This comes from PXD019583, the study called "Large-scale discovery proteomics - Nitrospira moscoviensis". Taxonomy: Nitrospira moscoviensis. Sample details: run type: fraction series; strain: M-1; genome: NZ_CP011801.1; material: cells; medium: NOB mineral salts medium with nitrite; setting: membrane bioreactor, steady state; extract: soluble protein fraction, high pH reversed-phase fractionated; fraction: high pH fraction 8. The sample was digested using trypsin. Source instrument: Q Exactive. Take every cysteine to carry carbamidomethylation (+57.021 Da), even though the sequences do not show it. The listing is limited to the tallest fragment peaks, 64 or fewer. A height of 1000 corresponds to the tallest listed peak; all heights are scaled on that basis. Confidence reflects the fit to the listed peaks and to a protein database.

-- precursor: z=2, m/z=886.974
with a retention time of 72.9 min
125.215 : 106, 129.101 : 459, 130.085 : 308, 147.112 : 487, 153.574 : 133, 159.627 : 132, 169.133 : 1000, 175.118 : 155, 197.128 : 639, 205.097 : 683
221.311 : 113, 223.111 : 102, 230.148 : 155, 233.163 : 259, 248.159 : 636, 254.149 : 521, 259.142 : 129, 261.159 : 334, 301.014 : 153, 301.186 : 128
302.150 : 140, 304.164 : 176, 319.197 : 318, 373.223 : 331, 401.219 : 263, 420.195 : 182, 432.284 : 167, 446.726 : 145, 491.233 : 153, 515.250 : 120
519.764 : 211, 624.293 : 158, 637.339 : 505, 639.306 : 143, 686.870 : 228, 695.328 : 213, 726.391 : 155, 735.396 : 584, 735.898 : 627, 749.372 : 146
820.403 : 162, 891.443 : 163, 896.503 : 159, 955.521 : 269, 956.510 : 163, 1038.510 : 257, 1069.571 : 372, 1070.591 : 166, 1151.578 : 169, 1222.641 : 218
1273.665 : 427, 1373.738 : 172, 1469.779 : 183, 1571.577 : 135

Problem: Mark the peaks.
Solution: 147.112 is y1 +K, 248.159 is y2 +T, 319.197 is y3 +A, 432.284 is y4 +L, 955.521 is y9, 1069.571 is y11 +GG, 1273.665 is y13 +GF, 637.339 is y13++, 686.870 is y14++ +V, 1469.779 is y15 +P, 735.396 is y15++, 205.097 is b2 +FG, 304.164 is b3 +V, 401.219 is b4 +P, 129.101 is y1-H2O, 130.085 is y1-NH3, 230.148 is y2-H2O, 301.186 is y3-H2O, 726.391 is y15-H2O++, 373.223 is a4, 169.133 is int(VP-CO), 197.128 is int(VP), 233.163 is int(FL-CO), 254.149 is int(GVP), 261.159 is int(FL), 735.898 is y15++ 13C

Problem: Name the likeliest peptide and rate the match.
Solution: FGVPVGFGGPHAAFLATK 99%

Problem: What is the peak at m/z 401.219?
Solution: The ion observed at m/z 401.219 is b4. It represents the first 4 residues (FGVP), charge 1+.